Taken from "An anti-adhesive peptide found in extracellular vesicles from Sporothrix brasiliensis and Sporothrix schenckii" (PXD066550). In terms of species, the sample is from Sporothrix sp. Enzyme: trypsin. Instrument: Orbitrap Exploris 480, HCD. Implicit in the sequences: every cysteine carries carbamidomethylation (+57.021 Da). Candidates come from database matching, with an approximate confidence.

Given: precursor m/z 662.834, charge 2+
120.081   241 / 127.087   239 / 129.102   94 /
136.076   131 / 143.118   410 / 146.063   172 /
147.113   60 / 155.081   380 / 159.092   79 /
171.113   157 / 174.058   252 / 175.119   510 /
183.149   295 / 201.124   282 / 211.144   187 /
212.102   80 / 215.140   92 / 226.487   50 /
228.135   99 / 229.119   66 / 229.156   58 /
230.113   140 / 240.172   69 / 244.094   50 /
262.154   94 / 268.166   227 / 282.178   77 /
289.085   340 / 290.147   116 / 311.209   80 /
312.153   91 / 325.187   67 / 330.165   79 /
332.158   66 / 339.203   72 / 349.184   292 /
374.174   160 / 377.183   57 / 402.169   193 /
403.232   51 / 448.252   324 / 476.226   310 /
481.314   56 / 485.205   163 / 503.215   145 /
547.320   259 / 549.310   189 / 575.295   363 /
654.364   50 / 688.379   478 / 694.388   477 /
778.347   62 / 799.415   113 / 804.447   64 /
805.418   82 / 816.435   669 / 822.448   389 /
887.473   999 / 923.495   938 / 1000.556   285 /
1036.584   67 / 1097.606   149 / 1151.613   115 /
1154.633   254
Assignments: y1 (175.119) | y2 (262.154) | y3 (349.184) | y4 (448.252) | y5 (547.320) | y6 (694.388) | y7 (822.448) | y8 (923.495) | y9 (1036.584) | y10 (1151.613) | b1 (174.058) | b2 (289.085) | b3 (402.169) | b4 (503.215) | b6 (778.347) | y3-NH3 (332.158) | y7-NH3 (805.418) | b4-H2O (485.205) | a1 (146.063) | a3 (374.174) | internal DI-CO (201.124) | internal TQ-H2O (212.102) | internal IT (215.140) | internal DI (229.119) | internal TQ (230.113) | internal DIT-H2O (312.153) | internal DIT (330.165) | internal TQF (377.183) | immonium F (120.081)
Possible identities:
#1 (ac)-MDITQFVVSSR (99%)
Modified residues: acetylation on the N-terminus
Chemical formula: C57H93N15O19S
Monoisotopic mass: 1323.6493 Da
Backbone bonds with an ion: 10 of 10
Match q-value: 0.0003
Measured neutral mass: 1323.653 Da
Apparently also in the isolation window: GLGPLAQLVWDR (2+), giving b2 (171.113) | b3 (228.135) | y2 (290.147) | b4 (325.187) | y3 (476.226) | y4 (575.295) | y5 (688.379) | y6 (816.435) | y7 (887.473) | y8 (1000.556) | y9 (1097.606) | y10 (1154.633)